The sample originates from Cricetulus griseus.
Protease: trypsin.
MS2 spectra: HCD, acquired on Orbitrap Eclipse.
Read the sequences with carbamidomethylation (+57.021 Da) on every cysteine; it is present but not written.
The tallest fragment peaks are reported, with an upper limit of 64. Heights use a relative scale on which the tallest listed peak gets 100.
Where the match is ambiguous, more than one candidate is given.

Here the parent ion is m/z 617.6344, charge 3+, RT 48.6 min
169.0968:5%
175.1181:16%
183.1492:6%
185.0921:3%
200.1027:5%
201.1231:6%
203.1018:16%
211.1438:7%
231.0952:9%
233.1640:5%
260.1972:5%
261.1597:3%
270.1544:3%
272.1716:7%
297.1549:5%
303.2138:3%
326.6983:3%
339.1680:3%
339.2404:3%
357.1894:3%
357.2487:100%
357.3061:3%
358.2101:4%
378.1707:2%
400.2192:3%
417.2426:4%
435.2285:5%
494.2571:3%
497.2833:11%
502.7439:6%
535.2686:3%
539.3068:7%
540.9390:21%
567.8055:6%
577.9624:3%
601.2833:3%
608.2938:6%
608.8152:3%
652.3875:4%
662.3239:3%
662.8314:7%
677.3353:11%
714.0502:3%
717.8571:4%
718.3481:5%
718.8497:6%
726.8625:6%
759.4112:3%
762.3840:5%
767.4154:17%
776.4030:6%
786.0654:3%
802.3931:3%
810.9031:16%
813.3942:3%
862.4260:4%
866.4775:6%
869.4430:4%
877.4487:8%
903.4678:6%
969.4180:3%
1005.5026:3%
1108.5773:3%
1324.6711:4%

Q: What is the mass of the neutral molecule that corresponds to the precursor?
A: By the relation M = (m/z − 1.00728) × 3, M is 1849.881 Da.

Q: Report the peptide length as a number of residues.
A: 16 residues.

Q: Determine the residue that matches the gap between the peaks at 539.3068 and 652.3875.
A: The step is 113.0807; leucine or isoleucine (L/I) has residue mass 113.0841 and matches it.

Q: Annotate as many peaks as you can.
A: y1 at 175.1181; a2 at 203.1018; b2 at 231.0952; y4^2 at 270.1544; int PAQ at 297.1549; y5^2 at 326.6983; y4 at 539.3068; y14^3 at 540.9390; y5 at 652.3875; y11^2 at 662.8314; y12-18^2 at 717.8571; y12-17^2 at 718.3481; y12-17^2+i at 718.8497; y12^2 at 726.8625; y13^2 at 762.3840; y6 at 767.4154; y14-17^2 at 802.3931; y14^2 at 810.9031; y7 at 866.4775; y9 at 1108.5773; y11 at 1324.6711

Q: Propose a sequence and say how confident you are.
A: TEPAQSENQVDIHNLR (99%)